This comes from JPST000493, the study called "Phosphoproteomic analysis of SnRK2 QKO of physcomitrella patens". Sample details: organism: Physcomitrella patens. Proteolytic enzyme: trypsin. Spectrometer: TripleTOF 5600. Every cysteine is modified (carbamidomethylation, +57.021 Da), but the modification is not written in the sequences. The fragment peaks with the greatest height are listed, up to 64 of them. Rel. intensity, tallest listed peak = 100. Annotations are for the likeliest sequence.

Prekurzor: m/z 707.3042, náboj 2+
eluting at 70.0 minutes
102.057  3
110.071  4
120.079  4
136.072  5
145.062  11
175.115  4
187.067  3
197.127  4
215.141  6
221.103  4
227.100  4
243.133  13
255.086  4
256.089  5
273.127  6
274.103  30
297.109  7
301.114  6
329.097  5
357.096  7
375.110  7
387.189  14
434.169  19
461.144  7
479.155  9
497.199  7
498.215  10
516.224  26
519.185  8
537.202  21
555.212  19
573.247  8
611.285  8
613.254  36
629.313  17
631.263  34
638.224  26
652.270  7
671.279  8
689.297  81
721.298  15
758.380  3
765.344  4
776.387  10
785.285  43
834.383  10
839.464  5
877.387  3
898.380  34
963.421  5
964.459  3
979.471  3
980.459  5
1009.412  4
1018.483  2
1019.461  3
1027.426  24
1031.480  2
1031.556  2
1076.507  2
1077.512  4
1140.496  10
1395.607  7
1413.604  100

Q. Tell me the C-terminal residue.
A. D = aspartate.

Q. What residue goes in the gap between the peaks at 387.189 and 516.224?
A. Subtraction gives 129.035, which matches the residue mass of glutamate (E) (129.043).

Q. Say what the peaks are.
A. 102.057 -> imm. E; 110.071 -> imm. H; 120.079 -> imm. F; 145.062 -> b2; 256.089 -> b3-H2O; 274.103 -> b3; 297.109 -> y2; 387.189 -> b4; 434.169 -> y3; 498.215 -> b5-H2O; 516.224 -> b5; 629.313 -> b6; 638.224 -> y5; 721.298 -> y6-CH4SO; 758.380 -> b7-H2O; 776.387 -> b7; 785.285 -> y6; 834.383 -> y7-CH4SO; 898.380 -> y7; 963.421 -> y8-CH4SO; 1009.412 -> y8-H2O; 1027.426 -> y8; 1076.507 -> y9-CH4SO; 1140.496 -> y9; 1413.604 -> precursor

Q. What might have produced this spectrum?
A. SGELEIFGM[Oxidation]HYD
Certainty: 99%

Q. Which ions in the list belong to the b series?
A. b2, b3, b4, b5, b6 and b7.

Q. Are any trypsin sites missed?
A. No missed sites.